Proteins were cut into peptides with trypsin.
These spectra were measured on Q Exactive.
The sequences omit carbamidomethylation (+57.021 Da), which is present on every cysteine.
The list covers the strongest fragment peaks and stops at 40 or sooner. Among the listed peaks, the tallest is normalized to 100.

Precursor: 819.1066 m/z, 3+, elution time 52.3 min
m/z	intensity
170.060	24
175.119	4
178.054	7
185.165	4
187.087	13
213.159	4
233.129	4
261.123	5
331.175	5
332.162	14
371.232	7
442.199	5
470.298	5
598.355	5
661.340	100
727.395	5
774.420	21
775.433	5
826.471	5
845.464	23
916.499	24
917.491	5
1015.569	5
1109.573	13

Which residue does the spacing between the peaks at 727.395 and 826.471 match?
The spacing of 99.076 matches valine (V), whose residue mass is 99.068.

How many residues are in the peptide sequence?
It has 26 residues.

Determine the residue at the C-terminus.
The residue is arginine (R).

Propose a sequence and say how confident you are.
1) VLSAVGAEVGPEPYAVAALPGGGFAR (confidence 99%)

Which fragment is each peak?
175.119 y1, 185.165 a2, 213.159 b2, 233.129 int(PY-28), 261.123 int(PY), 331.175 y7^2+, 332.162 int(PYA), 371.232 b4, 470.298 b5, 598.355 b7, 661.340 y7, 727.395 b8, 774.420 y8, 826.471 b9, 845.464 y9, 916.499 y10, 1015.569 y11, 1109.573 b12

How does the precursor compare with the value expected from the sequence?
Calculated m/z 819.1042 implies an error of +3.0 ppm.

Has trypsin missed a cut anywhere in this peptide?
The peptide contains none.

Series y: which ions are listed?
y1, y7, y8, y9, y10 and y11.